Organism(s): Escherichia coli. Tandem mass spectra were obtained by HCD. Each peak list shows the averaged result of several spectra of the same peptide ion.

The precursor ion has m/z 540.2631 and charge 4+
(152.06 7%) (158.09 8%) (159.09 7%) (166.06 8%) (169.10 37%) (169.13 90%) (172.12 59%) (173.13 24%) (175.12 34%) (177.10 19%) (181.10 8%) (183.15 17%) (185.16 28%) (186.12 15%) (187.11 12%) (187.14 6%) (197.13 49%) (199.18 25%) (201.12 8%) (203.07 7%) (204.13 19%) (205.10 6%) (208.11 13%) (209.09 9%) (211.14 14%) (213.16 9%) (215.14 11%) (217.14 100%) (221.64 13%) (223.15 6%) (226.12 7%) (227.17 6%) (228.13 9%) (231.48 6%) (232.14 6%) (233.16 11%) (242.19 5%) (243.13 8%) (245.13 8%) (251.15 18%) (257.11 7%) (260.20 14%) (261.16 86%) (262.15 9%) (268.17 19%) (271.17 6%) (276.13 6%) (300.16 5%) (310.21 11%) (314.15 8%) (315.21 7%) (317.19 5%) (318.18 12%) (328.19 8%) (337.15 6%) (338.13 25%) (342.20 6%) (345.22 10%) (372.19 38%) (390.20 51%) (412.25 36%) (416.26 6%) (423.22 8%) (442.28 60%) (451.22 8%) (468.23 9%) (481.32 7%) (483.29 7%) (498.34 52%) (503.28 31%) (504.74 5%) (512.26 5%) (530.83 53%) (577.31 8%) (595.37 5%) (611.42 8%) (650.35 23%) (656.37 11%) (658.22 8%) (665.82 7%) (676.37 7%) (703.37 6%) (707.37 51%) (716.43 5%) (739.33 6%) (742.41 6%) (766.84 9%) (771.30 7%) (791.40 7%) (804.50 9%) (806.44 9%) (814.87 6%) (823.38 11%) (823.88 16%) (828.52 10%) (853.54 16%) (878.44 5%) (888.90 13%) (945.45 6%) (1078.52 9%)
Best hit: SSYPGQITGNMICVGFLEGGK (probable, 90%)
Mods: none
Molecular formula: C94H148N24O30S2
Monoisotopic mass: 2157.0235 Da
Bonds covered: 8 of 20
Stretches of unproven order: S1-Y3, P4-C13, G20-K21
Fragment matches:
  261.16 y(3)
  707.37 y(7)
  390.20 y(4)
  372.19 y(4)-H2O
  503.28 y(5)
  338.13 b(3)
  650.35 y(6)
  204.13 y(2)
  186.12 y(2)-H2O
  318.18 int(GFL)
  187.11 y(2)-NH3
  806.44 y(8)
  300.16 int(LEG)